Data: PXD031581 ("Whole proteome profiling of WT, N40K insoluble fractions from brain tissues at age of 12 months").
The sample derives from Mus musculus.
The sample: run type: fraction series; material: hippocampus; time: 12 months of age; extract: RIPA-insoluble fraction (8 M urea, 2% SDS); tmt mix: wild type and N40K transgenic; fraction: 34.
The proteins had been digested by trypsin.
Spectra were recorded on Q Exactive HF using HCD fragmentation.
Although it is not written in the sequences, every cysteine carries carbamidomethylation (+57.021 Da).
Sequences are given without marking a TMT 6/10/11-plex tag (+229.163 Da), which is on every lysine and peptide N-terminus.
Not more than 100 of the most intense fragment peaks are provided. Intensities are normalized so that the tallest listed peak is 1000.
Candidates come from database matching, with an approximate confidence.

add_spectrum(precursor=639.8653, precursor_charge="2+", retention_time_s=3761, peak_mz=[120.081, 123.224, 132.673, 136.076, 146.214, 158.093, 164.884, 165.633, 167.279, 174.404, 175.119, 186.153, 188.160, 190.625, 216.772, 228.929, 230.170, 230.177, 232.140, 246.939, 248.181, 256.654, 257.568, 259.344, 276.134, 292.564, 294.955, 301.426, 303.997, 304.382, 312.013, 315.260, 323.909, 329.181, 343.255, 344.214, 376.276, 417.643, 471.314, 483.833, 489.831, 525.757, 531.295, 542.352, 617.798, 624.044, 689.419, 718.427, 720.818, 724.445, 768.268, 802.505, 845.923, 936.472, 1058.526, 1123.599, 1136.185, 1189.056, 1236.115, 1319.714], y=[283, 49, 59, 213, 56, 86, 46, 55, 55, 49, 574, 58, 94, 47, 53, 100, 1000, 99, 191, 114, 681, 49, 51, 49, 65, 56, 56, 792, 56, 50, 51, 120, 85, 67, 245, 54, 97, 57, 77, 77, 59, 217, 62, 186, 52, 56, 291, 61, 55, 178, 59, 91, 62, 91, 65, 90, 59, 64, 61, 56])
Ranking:
#1 LAGAFLACAR 99%
Modifications: only the fixed ones; Monoisotopic mass: 1277.7117 Da; Matched intensity: 39%; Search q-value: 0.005; From protein: Atypical kinase COQ8B, mitochondrial (Coq8b, Q566J8); Order taken from the database: A2-G3, A7-A9
Ions assigned: {"120.081": "imm. F", "158.093": "y_1-17", "175.119": "y_1", "230.170": "whole tag", "276.134": "internal GAF", "315.260": "a_1", "343.255": "b_1", "471.314": "b_3", "542.352": "b_4", "689.419": "b_5", "802.505": "b_6", "936.472": "y_9"}